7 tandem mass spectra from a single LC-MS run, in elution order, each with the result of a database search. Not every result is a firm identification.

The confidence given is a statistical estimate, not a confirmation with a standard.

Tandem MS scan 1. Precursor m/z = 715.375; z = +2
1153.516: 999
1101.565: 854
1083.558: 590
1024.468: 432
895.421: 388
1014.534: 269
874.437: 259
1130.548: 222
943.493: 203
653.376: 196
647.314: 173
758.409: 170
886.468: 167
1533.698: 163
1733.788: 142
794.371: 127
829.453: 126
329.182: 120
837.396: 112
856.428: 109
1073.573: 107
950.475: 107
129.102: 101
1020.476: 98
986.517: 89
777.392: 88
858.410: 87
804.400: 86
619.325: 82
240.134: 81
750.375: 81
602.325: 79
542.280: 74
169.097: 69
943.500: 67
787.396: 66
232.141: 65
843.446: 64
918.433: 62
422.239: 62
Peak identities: no assignments
Best hit: unknown

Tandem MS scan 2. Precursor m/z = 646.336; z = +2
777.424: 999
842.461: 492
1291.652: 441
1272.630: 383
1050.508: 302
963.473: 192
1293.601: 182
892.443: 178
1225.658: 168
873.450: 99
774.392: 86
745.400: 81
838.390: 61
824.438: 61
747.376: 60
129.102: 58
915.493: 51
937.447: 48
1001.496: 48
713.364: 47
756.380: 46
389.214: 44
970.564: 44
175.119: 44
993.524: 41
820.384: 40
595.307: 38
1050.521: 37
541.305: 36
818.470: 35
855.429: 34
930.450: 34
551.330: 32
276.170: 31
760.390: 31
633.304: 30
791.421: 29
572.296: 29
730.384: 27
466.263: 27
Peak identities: 175.12 (y1), 389.21 (y6²⁺), 551.33 (y4), 777.42 (y6), 1050.52 (y9)
Best hit: AGLSADPETFKR
Confidence: 99%
Modified residues: none
Bond coverage: 4 of 11

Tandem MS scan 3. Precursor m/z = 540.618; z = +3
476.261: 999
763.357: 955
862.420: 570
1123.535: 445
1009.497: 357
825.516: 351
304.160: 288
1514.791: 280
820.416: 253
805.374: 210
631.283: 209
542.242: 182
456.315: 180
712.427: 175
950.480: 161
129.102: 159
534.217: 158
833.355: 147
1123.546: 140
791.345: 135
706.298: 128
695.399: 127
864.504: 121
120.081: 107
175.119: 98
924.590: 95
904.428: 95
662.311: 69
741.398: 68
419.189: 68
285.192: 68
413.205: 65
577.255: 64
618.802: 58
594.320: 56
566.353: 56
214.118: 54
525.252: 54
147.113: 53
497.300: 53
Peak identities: 120.08 (Imm-F), 129.10 (a1), 175.12 (y1), 214.12 (b2), 285.19 (a3), 304.16 (y2), 419.19 (y3), 497.30 (b5), 534.22 (y4), 594.32 (b6-NH3), 662.31 (y5), 741.40 (b7-NH3), 763.36 (y6), 862.42 (y7), 1009.50 (y8), 1123.54 (y9)
Best hit: (fo)-KGVAINFVTKDDER
Confidence: 30%
Other contenders: K(fo)GVAINFVTKDDER - 5%; other - 65%
Positional isomers that this scan does not fully resolve.

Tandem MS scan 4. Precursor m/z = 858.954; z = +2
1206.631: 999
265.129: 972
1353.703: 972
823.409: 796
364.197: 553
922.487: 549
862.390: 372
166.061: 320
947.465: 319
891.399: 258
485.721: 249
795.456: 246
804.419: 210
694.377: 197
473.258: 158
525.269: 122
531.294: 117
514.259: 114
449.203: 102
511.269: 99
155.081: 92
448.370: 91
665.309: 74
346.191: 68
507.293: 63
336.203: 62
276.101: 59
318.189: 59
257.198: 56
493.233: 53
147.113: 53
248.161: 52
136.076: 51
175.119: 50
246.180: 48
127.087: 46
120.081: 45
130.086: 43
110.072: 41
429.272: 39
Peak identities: 110.07 (Imm-H), 120.08 (Imm-F), 130.09 (y1-NH3), 136.08 (Imm-Y), 147.11 (y1), 166.06 (b1), 246.18 (y2), 265.13 (b2), 336.20 (a3), 346.19 (b3-H2O), 364.20 (b3), 449.20 (VEGY internal), 511.27 (b4), 694.38 (y6), 922.49 (y8), 1206.63 (y11), 1353.70 (y12)
Best hit: (fo)-HVVFGQVVEGYEVVK
Confidence: 90%
Modified residues: formylation on the N-terminus
Bond coverage: 8 of 14

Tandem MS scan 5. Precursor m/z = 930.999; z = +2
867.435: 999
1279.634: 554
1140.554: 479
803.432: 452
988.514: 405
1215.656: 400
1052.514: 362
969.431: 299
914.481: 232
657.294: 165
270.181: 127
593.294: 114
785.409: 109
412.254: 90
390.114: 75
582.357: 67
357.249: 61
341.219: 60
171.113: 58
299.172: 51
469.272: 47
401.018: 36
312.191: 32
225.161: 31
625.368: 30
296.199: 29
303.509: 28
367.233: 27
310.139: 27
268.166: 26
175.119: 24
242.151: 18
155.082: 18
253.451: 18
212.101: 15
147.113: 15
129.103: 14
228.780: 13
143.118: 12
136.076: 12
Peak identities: 129.10 (y1-H2O), 143.12 (a2), 147.11 (y1), 171.11 (b2), 242.15 (LGA internal), 270.18 (b3), 299.17 (IGQ internal), 310.14 (y2), 341.22 (AVLG internal), 582.36 (b7), 593.29 (y5-CH4SO), 657.29 (y5), 803.43 (y7-CH4SO), 867.44 (y7), 988.51 (y9-CH4SO), 1052.51 (y9), 1279.63 (y12)
Best hit: VAVLGAAGGIGQPLSM(ox)LM(diox)K
Confidence: 35%
Other contenders: other - 65%

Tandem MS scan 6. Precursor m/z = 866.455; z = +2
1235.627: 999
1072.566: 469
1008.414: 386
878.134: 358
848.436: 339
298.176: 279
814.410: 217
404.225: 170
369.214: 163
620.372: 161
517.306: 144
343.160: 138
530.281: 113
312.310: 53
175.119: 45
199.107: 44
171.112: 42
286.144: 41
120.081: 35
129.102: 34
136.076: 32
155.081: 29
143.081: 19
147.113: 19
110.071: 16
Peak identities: 136.08 (Imm-Y), 171.11 (a2), 175.12 (y1), 199.11 (b2), 298.18 (b3), 369.21 (b4), 404.23 (y3), 517.31 (y4), 1072.57 (y9), 1235.63 (y10)
Best hit: (fo)-AVVAQYNAEQLITQR
Confidence: 80%
Other contenders: other - 20%

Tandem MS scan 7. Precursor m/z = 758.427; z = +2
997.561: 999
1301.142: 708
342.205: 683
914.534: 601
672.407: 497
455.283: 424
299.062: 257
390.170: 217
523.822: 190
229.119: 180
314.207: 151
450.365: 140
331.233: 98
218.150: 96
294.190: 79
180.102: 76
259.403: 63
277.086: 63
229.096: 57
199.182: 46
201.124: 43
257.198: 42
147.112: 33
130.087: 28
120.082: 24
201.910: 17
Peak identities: 130.09 (y1-NH3), 147.11 (y1), 201.12 (a2), 218.15 (y2), 229.12 (b2), 277.09 (M(ox)E internal), 314.21 (a3), 331.23 (y3), 342.21 (b3), 390.17 (IM(ox)E internal), 455.28 (b4), 672.41 (y6), 914.53 (y8)
Best hit: (fo)-TVLIM(ox)ELINNIAK
Confidence: 90%
Modified residues: formylation on the N-terminus and oxidation on M5
Bond coverage: 8 of 12

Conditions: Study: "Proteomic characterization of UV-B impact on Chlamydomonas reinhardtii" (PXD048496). Derived from Chlamydomonas reinhardtii. Cells disrupted with glass beads; membrane-enriched pellet solubilized in SDS/Laemmli, stacked in NuPAGE gel, in-gel trypsin digestion; nanoLC-MS/MS on a C18 column with 120-min gradient, Q Exactive HF, label-free. Proteolytic enzyme: trypsin. The mass spectrometer was Q Exactive HF.